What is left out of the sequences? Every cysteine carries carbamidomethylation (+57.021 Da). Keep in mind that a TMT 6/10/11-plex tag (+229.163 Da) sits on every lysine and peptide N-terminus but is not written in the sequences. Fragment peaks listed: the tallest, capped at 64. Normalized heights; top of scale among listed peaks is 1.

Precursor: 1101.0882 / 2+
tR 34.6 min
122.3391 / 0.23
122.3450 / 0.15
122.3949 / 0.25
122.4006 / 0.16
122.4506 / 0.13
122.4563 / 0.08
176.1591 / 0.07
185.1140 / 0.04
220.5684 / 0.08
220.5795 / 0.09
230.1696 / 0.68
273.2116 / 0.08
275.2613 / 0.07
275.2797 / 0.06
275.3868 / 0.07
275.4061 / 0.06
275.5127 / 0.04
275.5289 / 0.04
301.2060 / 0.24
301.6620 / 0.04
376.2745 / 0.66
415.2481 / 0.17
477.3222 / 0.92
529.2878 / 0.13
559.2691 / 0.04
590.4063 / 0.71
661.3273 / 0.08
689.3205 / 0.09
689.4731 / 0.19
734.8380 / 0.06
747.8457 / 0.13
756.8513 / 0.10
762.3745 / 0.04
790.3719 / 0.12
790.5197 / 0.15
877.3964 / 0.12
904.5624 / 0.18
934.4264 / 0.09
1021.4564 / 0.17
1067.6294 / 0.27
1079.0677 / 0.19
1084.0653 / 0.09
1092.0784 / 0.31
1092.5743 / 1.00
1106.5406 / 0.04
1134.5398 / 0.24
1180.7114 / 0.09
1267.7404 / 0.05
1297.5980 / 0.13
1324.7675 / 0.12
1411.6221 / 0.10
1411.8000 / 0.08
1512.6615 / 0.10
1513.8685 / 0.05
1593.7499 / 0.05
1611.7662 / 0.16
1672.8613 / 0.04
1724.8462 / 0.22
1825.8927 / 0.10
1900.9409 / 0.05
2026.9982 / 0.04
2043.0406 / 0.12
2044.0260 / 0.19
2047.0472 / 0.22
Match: ANNCTSGSIYNTVITK
Probability correct: 0.99
Modifications: only the fixed ones
Formula: C88[13C]8H159N23[15N]2O31S
Precursor error: +2.5 ppm
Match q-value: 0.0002
Source protein: CTP synthase (pyrG, A0A6P1ZC07)
Residues: 87-102
Stretches of unproven order: none
Matched peaks:
376.27  y1
477.32  y2
590.41  y3
689.47  y4
790.52  y5
904.56  y6
1067.63  y7
1180.71  y8
1267.74  y9
1324.77  y10
1411.80  y11
1672.86  y13
1900.94  y15
301.21  b1
415.25  b2
529.29  b3
689.32  b4
790.37  b5
877.40  b6
934.43  b7
1021.46  b8
1134.54  b9
1297.60  b10
1611.77  b13
1724.85  b14
1825.89  b15
1593.75  b13-H2O
273.21  a1
661.33  a4
762.37  a5
1106.54  a9
1092.08  p-H2O^2+
1092.57  p-NH3^2+
230.17  intact tag

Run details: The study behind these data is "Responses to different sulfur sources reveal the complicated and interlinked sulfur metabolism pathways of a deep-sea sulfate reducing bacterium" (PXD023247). Source species: Oceanidesulfovibrio marinus. Sample details: run type: fraction series; strain: CS1; material: cells. Enzyme: trypsin. The instrument was Q Exactive Plus, and the fragmentation method was HCD.